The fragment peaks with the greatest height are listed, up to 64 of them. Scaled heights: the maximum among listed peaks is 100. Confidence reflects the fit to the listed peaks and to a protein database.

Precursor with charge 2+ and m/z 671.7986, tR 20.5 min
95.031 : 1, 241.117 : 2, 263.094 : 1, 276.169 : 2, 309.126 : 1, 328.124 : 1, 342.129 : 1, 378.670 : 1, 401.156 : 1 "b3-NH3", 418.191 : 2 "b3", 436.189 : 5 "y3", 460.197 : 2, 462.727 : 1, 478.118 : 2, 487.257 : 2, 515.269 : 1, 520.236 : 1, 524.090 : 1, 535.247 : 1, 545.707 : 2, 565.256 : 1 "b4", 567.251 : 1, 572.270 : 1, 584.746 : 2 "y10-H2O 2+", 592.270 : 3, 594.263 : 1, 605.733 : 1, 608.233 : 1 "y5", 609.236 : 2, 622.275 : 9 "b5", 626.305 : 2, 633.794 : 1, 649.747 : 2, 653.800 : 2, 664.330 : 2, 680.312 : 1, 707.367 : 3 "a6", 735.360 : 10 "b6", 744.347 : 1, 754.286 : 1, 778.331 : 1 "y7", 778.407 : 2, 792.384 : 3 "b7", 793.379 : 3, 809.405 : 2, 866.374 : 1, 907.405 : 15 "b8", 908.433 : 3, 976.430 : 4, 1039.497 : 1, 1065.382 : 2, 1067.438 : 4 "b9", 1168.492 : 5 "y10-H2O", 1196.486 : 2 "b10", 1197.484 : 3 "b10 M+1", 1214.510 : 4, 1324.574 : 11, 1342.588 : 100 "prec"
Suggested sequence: RTC(+57.02)FGIGDC(+57.02)EK (prob. 0.99)
Molecular formula: C54H87N17O19S2
Calculated mass: 1341.5806 Da
Precursor mass error: +1.6 ppm
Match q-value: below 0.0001
From protein: Properdin (LOC116055155, A0A8C9YNH6)
Observed mass: 1341.583 Da
Residues whose order the peaks leave open: R1-C3

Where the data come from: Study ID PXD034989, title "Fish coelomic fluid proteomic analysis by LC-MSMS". The enzyme used for digestion was trypsin. MS instrument: timsTOF Pro.